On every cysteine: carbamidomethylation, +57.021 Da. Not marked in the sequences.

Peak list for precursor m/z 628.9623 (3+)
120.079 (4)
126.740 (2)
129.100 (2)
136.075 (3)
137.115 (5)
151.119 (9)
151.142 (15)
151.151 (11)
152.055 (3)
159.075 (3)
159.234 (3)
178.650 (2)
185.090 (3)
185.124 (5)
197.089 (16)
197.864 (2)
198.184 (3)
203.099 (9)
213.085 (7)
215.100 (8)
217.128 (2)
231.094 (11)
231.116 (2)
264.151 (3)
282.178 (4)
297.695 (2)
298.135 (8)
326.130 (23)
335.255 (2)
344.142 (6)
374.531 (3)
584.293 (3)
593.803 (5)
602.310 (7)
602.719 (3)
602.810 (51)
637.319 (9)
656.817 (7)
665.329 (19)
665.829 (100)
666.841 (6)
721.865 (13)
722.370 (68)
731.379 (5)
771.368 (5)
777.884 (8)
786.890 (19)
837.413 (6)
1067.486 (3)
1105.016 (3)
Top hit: (+42.01)-ATEIGS(+79.97)PPR(+10.01)FFHMPR(+10.01)
Certainty: almost certain, 99%
Mods: acetylation on the N-terminus, phosphorylation on S6, a heavy SILAC label on R9 and a heavy SILAC label on R15 | Calculated monoisotopic mass: 1883.8657 Da | Matched intensity: 67% | Source protein: pre-mRNA 3' end processing protein WDR33 (WDR33, Q9C0J8) | Protein positions: 2-16 | Species: Homo sapiens | Order taken from the database: A1-T2, I4-S6, P7-M13
What each peak is:
y11-H3PO4(2+)	665.829
y12-H3PO4(2+)	722.370
y9(2+)	602.810
b3-H2O	326.130
y13-H3PO4(2+)	786.890
b2-H2O	197.089
internal TE	231.094
y10-H3PO4(2+)	637.319
internal TE-CO	203.099
b2	215.100
internal TE-H2O	213.085
y14-H3PO4(2+)	837.413
b3	344.142
y12(2+)	771.368
y1	185.124
y2	282.178
immonium F	120.079

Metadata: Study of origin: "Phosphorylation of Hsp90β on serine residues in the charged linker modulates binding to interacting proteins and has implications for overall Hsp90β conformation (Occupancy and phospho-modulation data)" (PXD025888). Material from Homo sapiens was analysed. Tandem mass spectra were obtained on Orbitrap Fusion.